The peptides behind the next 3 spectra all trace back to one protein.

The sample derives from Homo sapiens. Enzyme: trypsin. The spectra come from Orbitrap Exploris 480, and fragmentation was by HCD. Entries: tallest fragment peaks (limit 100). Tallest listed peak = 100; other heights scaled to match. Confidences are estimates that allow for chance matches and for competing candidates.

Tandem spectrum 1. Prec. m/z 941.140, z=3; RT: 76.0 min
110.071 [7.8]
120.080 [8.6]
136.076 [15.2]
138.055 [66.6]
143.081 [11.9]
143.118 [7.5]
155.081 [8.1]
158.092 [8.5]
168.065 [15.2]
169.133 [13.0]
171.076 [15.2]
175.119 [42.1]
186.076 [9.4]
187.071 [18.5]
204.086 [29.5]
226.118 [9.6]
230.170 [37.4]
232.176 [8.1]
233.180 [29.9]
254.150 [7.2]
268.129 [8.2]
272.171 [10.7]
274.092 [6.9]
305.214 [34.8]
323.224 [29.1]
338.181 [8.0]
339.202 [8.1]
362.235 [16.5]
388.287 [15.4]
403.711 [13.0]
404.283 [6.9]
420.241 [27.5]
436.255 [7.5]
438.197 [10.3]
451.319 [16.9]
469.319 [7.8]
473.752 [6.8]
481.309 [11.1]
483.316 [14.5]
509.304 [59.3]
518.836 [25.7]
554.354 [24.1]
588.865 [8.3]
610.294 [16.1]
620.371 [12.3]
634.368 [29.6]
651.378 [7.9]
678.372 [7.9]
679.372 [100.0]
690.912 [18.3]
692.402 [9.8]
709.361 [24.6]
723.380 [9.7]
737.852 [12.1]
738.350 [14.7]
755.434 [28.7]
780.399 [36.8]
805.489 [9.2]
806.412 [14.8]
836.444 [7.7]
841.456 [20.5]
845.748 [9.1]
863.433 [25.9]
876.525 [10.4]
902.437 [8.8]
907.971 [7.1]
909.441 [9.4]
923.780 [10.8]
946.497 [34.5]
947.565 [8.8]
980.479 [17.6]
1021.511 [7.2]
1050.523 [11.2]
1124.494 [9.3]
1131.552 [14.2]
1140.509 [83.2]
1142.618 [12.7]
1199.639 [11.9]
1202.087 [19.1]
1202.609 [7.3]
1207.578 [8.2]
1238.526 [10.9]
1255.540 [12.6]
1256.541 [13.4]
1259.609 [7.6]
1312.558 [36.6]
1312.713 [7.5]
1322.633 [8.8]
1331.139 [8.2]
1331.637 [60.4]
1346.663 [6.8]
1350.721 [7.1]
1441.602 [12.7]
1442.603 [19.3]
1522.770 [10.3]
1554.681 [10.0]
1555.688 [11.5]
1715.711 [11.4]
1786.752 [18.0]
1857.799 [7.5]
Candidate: [+304.2071]-DK[+304.2071]LAAC[+57.0215]LEGN[+0.9840]C[+57.0215]AEGLGTNYR (confident)
Peak identities: 136.076: immonium Y | 158.092: y1-NH3 | 175.119: y1 | 305.214: intact tag | 338.181: y2 | 420.241: b1 | 483.316: b3 2+ | 518.836: b4 2+ | 554.354: b5 2+ | 610.294: y5 | 634.368: b6 2+ | 690.912: b7 2+ | 723.380: y6 | 755.434: b8 2+ | 780.399: y7 | 841.456: b10 2+ | 909.441: y8 | 980.479: y9 | 1021.511: b13 2+ | 1140.509: y10 | 1255.540: y11 | 1256.541: y11 iso1 | 1312.558: y12 | 1441.602: y13 | 1442.603: y13 iso1 | 1554.681: y14 | 1555.688: y14 iso1

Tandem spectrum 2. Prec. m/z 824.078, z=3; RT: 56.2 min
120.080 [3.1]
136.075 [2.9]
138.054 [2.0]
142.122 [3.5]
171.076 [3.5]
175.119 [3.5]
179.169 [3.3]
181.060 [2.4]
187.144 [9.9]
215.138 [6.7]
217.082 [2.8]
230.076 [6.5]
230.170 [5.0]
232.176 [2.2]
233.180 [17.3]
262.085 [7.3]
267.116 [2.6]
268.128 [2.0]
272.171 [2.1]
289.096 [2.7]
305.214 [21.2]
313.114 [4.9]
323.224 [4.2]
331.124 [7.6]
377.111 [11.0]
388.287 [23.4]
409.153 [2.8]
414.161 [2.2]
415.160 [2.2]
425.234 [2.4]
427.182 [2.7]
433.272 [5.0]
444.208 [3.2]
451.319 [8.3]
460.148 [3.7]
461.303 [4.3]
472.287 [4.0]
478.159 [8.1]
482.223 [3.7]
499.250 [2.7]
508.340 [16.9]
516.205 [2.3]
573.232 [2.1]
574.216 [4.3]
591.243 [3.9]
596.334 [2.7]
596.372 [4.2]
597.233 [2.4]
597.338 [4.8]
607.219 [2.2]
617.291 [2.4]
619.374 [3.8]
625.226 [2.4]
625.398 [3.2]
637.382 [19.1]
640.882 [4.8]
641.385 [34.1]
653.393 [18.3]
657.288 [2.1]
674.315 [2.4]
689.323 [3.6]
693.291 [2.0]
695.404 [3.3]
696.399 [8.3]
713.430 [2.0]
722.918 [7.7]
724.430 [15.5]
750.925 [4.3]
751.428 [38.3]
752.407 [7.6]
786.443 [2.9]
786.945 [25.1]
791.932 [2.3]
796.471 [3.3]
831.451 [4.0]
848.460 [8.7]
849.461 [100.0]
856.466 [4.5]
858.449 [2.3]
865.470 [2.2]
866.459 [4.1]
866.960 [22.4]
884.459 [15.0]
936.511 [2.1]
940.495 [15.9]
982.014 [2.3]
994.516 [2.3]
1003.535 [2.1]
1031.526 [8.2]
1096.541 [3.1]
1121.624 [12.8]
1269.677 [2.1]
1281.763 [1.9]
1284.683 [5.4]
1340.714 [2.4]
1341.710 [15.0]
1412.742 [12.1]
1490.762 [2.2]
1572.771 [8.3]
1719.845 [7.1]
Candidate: ITDNM[+15.9949]FC[+57.0215]AGYK[+304.2071]PDEGK[+304.2071] (confident)
Peak identities: 120.080: immonium F | 136.075: immonium Y | 187.144: a2 | 215.138: b2 | 217.082: internal TD | 230.076: internal DN | 262.085: internal NM[+15.9949] | 289.096: internal C[+57.0215]AG | 305.214: intact tag | 313.114: internal TDN-H2O | 331.124: internal TDN | 377.111: internal DNM[+15.9949] | 409.153: internal NM[+15.9949]F | 425.234: y5 2+ | 427.182: b4-NH3 | 444.208: b4 | 451.319: y1 | 478.159: internal TDNM[+15.9949] | 508.340: y2 | 573.232: b5-H2O | 574.216: b5-NH3 | 591.243: b5 | 596.372: internal YK[+304.2071] | 619.374: y3-H2O | 637.382: y3 | 641.385: y6 2+ | 653.393: internal GYK[+304.2071] | 674.315: b6-CH4SO | 722.918: y7 2+ | 724.430: internal AGYK[+304.2071] | 751.428: y8 2+ | 752.407: y4 | 786.945: y9 2+ | 831.451: y5-H2O | 849.461: y5 | 858.449: y10-NH3 2+ | 866.960: y10 2+ | 940.495: y11 2+ | 1281.763: y6

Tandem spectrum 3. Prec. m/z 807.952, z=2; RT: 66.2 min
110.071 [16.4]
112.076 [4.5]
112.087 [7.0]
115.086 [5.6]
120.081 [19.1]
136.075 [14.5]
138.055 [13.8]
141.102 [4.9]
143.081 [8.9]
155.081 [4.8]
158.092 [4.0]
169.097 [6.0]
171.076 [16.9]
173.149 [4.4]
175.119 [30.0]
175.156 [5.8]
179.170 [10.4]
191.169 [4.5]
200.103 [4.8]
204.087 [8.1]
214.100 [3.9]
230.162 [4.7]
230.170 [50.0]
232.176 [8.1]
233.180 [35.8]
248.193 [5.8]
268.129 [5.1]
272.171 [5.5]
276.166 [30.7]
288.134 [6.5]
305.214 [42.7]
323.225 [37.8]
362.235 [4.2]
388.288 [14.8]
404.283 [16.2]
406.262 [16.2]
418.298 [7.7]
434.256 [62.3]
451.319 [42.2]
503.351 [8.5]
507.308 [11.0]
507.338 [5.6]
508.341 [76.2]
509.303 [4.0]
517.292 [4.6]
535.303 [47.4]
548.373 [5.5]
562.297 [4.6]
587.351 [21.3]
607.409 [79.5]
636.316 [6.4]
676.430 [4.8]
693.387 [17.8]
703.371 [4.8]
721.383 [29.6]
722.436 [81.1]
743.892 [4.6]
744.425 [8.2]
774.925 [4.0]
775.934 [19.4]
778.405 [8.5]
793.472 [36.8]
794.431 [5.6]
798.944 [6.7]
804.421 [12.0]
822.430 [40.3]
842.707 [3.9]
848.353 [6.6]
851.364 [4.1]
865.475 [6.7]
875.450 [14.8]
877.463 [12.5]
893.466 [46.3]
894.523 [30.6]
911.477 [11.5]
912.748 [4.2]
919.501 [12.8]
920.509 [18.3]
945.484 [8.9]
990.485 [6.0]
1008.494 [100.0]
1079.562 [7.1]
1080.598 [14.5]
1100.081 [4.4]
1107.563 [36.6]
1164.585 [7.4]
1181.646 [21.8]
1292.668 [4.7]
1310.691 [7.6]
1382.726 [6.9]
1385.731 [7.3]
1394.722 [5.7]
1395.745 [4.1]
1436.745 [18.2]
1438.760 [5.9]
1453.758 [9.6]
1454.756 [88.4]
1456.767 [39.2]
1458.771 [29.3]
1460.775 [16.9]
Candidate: [+304.2071]-ETWTAN[+0.9840]VGK[+304.2071] (confident)
Peak identities: 288.134: internal TW | 305.214: intact tag | 406.262: a1 | 434.256: b1 | 451.319: y1 | 507.308: a2 | 508.341: y2 | 517.292: b2-H2O | 535.303: b2 | 607.409: y3 | 693.387: a3 | 703.371: b3-H2O | 721.383: b3 | 722.436: y4 | 793.472: y5 | 794.431: a4 | 798.944: parent-H2O 2+ | 804.421: b4-H2O | 822.430: b4 | 865.475: a5 | 875.450: b5-H2O | 893.466: b5 | 894.523: y6 | 990.485: b6-H2O | 1008.494: b6 | 1079.562: a7 | 1080.598: y7 | 1107.563: b7 | 1164.585: b8 | 1181.646: y8

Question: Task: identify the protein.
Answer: Prothrombin (F2, P00734).

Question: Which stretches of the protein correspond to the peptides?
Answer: DKLAACLEGNCAEGLGTNYR (98-117), ETWTANVGK (509-517), ITDNMFCAGYKPDEGK (544-559).

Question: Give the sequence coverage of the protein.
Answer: 45 of its 622 residues (7%).